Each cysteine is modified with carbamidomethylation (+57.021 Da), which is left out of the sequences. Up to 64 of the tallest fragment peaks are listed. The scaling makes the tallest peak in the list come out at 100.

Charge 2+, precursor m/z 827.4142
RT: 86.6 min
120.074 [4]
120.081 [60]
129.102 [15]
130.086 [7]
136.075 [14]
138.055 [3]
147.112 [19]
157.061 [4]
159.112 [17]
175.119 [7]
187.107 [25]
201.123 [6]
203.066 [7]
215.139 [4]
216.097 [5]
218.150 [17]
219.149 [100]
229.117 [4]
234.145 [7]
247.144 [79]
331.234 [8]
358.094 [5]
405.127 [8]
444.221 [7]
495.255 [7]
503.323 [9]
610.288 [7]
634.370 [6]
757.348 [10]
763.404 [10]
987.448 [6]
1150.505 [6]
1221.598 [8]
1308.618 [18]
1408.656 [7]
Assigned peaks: y1 +K 147.112; y2 +A 218.150; y3 +L 331.234; y5 +TA 503.323; y6 +M 634.370; y7 +E 763.404; y11 1221.598; y12 +S 1308.618; b2 +FV 247.144; y1-H2O 129.102; y1-NH3 130.086; y2-NH3 201.123; a2 219.149; VS-CO internal 159.112; VS internal 187.107; Imm-F 120.081
What it could be:
- FVVSSNQEEMTALAK (very strong)
PTMs: none | Elemental formula: C71H116N18O25S | Mass error: +3.6 ppm | Backbone bonds with an ion: 9 of 14 | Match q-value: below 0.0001 | Measured neutral mass: 1652.814 Da | Residues the ladder does not order: F1-V2, S5-E8, T11-A12

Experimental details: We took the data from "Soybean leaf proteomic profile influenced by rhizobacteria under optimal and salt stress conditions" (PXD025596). Organism of origin: Glycine max. Recorded for this sample: material: leaf; setting: growth chamber, vermiculite; time: 28 days after planting. Digestion protease: trypsin. Instrument used: Q Exactive HF.